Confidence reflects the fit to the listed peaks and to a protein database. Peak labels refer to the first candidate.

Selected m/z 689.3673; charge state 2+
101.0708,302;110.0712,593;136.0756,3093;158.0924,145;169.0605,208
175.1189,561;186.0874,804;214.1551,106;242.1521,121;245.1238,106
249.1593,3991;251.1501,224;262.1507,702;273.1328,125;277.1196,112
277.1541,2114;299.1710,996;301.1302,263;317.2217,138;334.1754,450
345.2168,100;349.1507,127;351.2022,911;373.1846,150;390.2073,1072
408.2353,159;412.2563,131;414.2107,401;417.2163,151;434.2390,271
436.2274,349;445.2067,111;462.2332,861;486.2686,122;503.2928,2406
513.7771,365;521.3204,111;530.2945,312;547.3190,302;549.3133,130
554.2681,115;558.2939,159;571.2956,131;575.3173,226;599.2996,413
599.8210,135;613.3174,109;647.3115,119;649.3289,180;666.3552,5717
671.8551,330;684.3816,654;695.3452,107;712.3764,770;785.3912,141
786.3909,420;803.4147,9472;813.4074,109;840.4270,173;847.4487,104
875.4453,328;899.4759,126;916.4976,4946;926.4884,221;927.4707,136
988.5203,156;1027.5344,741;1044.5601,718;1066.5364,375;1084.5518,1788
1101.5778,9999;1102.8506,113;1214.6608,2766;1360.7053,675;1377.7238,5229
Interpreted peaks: Imm-Q (101.07); Imm-H (110.07); Imm-Y (136.08); y1-NH3 (158.09); y1 (175.12); internal GQ (186.09); y2-NH3 (245.12); a2 (249.16); internal LH (251.15); y2 (262.15); internal HY-CO (273.13); b2 (277.15); internal LGQ (299.17); internal HY (301.13); b3 (334.18); y3-NH3 (373.18); y3 (390.21); internal LGQL (412.26); internal LHY (414.21); a4 (434.24); internal GQLH (436.23); b4-NH3 (445.21); b4 (462.23); y4-NH3 (486.27); y4 (503.29); y8-H2O++ (513.78); a5 (547.32); b5-NH3 (558.29); b5 (575.32); y5-NH3 (649.33); y5 (666.36); a6 (684.38); b6-NH3 (695.35); b6 (712.38); y6-NH3 (786.39); y6 (803.41); a7 (847.45); b7 (875.45); y7-NH3 (899.48); y7 (916.50); b8 (988.52); y8-NH3 (1027.53); y8 (1044.56); y9-NH3 (1084.55); y9 (1101.58); y10 (1214.66); parent (1377.72)
Potential peptides:
1. YLGQLHYLQSR 99%
PTMs: none; Chemical formula: C63H96N18O17; Calculated mass: 1376.7201 Da; Precursor mass error: -0.0 ppm; Bonds covered: 10 of 10; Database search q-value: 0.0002; Precursor neutral mass: 1376.720 Da; Residues whose order the peaks leave open: none

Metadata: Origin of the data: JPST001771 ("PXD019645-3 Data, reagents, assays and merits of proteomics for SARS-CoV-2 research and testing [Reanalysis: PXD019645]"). Sample details: material: cells. The peptides result from digestion with trypsin. MS/MS acquired on Orbitrap Fusion Lumos.